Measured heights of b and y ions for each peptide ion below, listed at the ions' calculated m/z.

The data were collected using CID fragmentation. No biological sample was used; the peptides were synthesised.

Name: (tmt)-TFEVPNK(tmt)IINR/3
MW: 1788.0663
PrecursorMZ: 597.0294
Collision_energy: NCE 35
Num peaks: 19
175.119 11 y1
289.162 7 y2
331.218 19 b1
402.246 15 y3
436.798 7 y5++
478.286 22 b2
493.819 4 y6++
515.330 19 y4
542.345 100 y7++
607.329 89 b3
637.879 74 b7++
656.401 11 y9++
694.421 85 b8++
706.397 56 b4
729.935 26 y10++
750.963 67 b9++
807.985 74 b10++
917.493 4 b6
1083.684 19 y7

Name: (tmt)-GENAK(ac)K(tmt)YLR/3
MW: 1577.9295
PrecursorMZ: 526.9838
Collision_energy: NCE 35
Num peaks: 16
175.119 13 y1
287.192 3 b1
288.203 2 y2
386.214 4 b5++
404.766 3 y4++
416.234 16 b2
451.266 5 y3
489.819 4 y5++
530.277 3 b3
564.843 77 b6++
582.359 32 y7++
601.314 7 b4
646.880 79 y8++
702.916 100 b8++
771.420 4 b5
808.524 2 y4

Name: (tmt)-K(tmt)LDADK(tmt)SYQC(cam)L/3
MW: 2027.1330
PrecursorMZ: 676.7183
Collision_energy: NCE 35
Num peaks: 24
292.133 5 y2
294.218 7 b1++
350.760 2 b2++
408.273 100 b3++
420.191 2 y3
501.305 79 b5++
571.789 1 y7++
583.254 2 y4
587.428 6 b1
664.821 4 y9++
670.286 4 y5
679.934 1 b6++
700.512 2 b2
723.450 9 b7++
804.982 11 b8++
815.539 7 b3
869.011 42 b9++
886.576 1 b4
949.026 2 b10++
1001.603 9 b5
1027.544 25 y6
1142.571 1 y7
1213.608 21 y8
1328.635 2 y9

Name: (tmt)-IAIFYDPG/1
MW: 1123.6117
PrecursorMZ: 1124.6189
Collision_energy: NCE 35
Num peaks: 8
343.254 2 b1
414.291 3 b2
527.375 7 b3
674.444 8 b4
782.372 1 y7
837.507 10 b5
952.534 100 b6
1049.587 14 b7

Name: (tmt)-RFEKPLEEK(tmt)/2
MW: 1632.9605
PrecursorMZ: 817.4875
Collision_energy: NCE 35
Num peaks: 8
376.276 100 y1
500.811 7 b6++
662.382 5 b3
747.445 78 y4
790.477 10 b4
887.530 60 b5
972.593 10 y6
1258.699 53 b8

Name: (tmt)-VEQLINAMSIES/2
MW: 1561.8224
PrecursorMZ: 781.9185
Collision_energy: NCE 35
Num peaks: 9
566.249 25 y5
586.340 50 b3
751.329 75 y7
812.508 100 b5
926.551 25 b6
997.588 75 b7
1128.628 75 b8
1215.661 25 b9
1328.745 75 b10